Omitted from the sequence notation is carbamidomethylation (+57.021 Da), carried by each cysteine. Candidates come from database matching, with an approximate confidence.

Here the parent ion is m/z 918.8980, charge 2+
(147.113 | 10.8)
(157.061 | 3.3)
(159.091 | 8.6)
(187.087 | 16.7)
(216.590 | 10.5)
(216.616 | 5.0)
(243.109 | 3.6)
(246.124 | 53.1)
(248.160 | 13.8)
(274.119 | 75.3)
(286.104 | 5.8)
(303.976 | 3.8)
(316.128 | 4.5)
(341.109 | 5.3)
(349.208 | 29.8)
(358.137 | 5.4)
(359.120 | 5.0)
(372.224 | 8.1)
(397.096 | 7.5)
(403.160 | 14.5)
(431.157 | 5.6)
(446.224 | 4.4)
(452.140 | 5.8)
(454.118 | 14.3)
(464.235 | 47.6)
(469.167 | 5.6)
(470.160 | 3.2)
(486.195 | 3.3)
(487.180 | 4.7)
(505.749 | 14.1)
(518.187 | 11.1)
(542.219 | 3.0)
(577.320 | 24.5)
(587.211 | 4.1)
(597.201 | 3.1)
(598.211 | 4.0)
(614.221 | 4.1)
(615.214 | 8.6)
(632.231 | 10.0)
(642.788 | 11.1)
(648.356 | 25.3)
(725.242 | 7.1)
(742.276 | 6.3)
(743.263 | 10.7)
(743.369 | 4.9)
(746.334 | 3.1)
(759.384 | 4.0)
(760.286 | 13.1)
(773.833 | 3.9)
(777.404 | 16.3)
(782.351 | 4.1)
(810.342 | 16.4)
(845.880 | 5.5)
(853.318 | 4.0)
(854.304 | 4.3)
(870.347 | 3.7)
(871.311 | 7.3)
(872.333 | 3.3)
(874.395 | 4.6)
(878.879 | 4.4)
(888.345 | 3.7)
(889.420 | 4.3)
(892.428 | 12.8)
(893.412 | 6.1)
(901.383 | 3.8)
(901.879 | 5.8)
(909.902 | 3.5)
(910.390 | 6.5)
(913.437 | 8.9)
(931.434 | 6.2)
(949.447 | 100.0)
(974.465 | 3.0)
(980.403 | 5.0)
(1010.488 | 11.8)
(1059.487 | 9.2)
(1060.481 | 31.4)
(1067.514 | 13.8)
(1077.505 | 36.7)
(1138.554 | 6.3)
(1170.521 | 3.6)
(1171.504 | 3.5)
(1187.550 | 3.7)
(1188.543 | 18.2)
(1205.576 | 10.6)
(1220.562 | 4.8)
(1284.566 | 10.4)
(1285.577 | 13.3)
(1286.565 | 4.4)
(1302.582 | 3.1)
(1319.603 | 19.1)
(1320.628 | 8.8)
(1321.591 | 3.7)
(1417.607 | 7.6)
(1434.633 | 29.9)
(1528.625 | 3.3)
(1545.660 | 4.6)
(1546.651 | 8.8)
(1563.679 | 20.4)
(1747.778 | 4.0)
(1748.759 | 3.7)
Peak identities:
147.113,y1
248.160,y2
349.208,y3
464.235,y4
577.320,y5
648.356,y6
777.404,y7
892.428,y8
949.447,y9
1077.505,y10
1319.603,y12
1434.633,y13
1563.679,y14
274.119,b2
403.160,b3
518.187,b4
632.231,b5
760.286,b6
888.345,b7
446.224,y4-H2O
759.384,y7-H2O
931.434,y9-H2O
1059.487,y10-H2O
1060.481,y10-NH3
1187.550,y11-H2O
1188.543,y11-NH3
1302.582,y12-NH3
1417.607,y13-NH3
1545.660,y14-H2O
1546.651,y14-NH3
773.833,y14-NH3²⁺
614.221,b5-H2O
742.276,b6-H2O
743.263,b6-NH3
246.124,a2
910.390,parent-NH3²⁺
243.109,internal-NQ
316.128,internal-WE
341.109,internal-EDN-H2O
358.137,internal-DNQ
359.120,internal-EDN
431.157,internal-WED
486.195,internal-DNQQ
487.180,internal-EDNQ
159.091,W immonium
Best match: SWEDNQQGDEALDTTK (0.99)
Modifications: none
Backbone bonds with an ion: 14 of 15
Taxon: Bos taurus
Observed mass: 1835.781 Da

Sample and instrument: Taxon: Bos taurus. Proteins were proteolysed with trypsin. Fragment spectra were generated by HCD and measured on Q Exactive.